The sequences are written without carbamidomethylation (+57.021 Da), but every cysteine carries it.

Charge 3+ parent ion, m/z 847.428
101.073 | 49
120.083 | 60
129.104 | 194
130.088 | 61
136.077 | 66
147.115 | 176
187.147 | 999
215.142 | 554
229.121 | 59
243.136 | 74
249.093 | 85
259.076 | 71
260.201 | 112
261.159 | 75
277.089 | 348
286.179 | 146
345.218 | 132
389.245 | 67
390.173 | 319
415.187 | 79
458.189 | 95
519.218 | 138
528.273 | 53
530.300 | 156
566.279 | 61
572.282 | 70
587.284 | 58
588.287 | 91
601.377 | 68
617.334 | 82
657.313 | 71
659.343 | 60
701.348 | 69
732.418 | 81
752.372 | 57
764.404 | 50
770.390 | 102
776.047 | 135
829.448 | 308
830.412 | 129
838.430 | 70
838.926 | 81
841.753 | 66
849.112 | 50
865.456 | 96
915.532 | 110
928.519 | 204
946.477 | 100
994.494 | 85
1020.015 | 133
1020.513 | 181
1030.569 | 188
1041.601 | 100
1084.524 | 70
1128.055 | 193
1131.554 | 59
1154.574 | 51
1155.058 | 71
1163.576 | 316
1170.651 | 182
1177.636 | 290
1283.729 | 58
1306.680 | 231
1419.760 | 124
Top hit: TLASEFEQVKEFHETFSPATNK
Probability: 99%
PTMs: none
Elemental formula: C114H170N28O38
Calculated monoisotopic mass: 2539.2231 Da
Cleavages seen: 13 of 21
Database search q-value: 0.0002
Protein match: HAD family hydrolase (RAK27_16435, A0AAW9K8W1)
Location: 2-23
Observed mass: 2539.262 Da
What each peak is:
101.073 | 49 (Imm-Q)
120.083 | 60 (Imm-F)
129.104 | 194 (y1-H2O+)
130.088 | 61 (y1-NH3+)
136.077 | 66 (?)
147.115 | 176 (y1+)
187.147 | 999 (a2+)
215.142 | 554 (b2+)
229.121 | 59 (?)
243.136 | 74 (?)
249.093 | 85 (?)
259.076 | 71 (?)
260.201 | 112 (?)
261.159 | 75 (y2+)
277.089 | 348 (?)
286.179 | 146 (b3+)
345.218 | 132 (?)
389.245 | 67 (?)
390.173 | 319 (?)
415.187 | 79 (?)
458.189 | 95 (?)
519.218 | 138 (?)
528.273 | 53 (?)
530.300 | 156 (y5+)
566.279 | 61 (y10++)
572.282 | 70 (?)
587.284 | 58 (?)
588.287 | 91 (?)
601.377 | 68 (?)
617.334 | 82 (y6+)
657.313 | 71 (?)
659.343 | 60 (?)
701.348 | 69 (?)
732.418 | 81 (?)
752.372 | 57 (y19+++)
764.404 | 50 (y7+)
770.390 | 102 (?)
776.047 | 135 (y20+++)
829.448 | 308 (?)
830.412 | 129 (?)
838.430 | 70 (?)
838.926 | 81 (?)
841.753 | 66 (prec-NH3+++)
849.112 | 50 (?)
865.456 | 96 (y8+)
915.532 | 110 (?)
928.519 | 204 (?)
946.477 | 100 (y16++)
994.494 | 85 (y9+)
1020.015 | 133 (y17++)
1020.513 | 181 (y17++ iso1)
1030.569 | 188 (?)
1041.601 | 100 (?)
1084.524 | 70 (y18++)
1128.055 | 193 (y19++)
1131.554 | 59 (y10+)
1154.574 | 51 (y20-H2O++)
1155.058 | 71 (y20-NH3++)
1163.576 | 316 (y20++)
1170.651 | 182 (?)
1177.636 | 290 (?)
1283.729 | 58 (?)
1306.680 | 231 (?)
1419.760 | 124 (?)

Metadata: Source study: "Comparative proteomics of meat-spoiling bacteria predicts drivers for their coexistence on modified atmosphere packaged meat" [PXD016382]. Sample conditions: material: bacterial cells; medium: meat simulation medium; time: exponential growth phase. enzyme=trypsin. MS2 spectra: HCD, acquired on Q Exactive HF-X.